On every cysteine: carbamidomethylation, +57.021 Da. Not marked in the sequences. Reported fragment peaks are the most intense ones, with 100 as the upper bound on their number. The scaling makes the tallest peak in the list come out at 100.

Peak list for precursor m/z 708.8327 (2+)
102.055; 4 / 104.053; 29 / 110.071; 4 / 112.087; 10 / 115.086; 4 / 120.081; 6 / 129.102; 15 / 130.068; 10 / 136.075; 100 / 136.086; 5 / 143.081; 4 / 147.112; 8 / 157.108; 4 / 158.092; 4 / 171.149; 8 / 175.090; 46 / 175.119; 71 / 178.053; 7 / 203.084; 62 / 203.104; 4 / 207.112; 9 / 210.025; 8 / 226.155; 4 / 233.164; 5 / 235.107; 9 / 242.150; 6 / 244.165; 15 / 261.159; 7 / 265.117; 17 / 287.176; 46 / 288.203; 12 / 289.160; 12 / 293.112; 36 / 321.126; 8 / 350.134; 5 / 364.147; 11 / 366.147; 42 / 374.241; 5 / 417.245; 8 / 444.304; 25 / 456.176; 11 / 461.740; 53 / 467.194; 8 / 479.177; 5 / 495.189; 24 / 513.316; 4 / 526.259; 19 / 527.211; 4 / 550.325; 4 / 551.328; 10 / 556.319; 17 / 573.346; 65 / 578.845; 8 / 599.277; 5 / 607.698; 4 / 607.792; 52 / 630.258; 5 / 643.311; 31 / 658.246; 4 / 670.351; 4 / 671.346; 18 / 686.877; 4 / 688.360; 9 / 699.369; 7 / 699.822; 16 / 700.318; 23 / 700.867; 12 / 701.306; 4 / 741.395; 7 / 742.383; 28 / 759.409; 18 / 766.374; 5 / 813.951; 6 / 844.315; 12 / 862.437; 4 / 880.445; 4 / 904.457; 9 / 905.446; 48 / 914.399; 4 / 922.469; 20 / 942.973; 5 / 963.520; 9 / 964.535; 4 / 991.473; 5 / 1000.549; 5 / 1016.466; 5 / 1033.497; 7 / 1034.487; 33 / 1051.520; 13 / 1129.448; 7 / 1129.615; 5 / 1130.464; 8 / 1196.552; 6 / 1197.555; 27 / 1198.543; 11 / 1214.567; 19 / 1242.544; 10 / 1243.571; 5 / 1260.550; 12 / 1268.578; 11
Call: MAYEYADERLR, probability 99%
Modifications: none
Chemical formula: C61H93N17O20S
Error: +0.4 ppm
Intensity explained: 74%
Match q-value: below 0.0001
Fragment assignments: y1 = 175.12; y2 = 288.20; y3 = 444.30; y4 = 573.35; y6 = 759.41; y7 = 922.47; y7²⁺ = 461.74; y8 = 1051.52; y8²⁺ = 526.26; y9 = 1214.57; y9²⁺ = 607.79; y10²⁺ = 643.31; b2 = 203.08; b3 = 366.15; b4 = 495.19; b7 = 844.32; b10 = 1242.54; y1-H2O = 157.11; y1-NH3 = 158.09; y4-NH3 = 556.32; y5-NH3 = 671.35; y6-H2O = 741.40; y6-NH3 = 742.38; y7-H2O = 904.46; y7-NH3 = 905.45; y8-H2O = 1033.50; y8-NH3 = 1034.49; y9-NH3 = 1197.56; y9-NH3²⁺ = 599.28; y10-NH3 = 1268.58; a2 = 175.09; a4 = 467.19; parent-H2O²⁺ = 699.82; parent-NH3²⁺ = 700.32; internal AY-CO = 207.11; internal AY = 235.11; internal YE-CO = 265.12; internal YE = 293.11; internal YAD = 350.13; internal AYE = 364.15; internal YEY = 456.18; internal EYAD = 479.18; internal AYEY = 527.21; imm. E = 102.06; imm. M = 104.05; imm. R-NH3 = 112.09; imm. Y = 136.08

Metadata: The study's record names Homo sapiens and Mus musculus. The protease here was trypsin. The measurements were made on Q Exactive.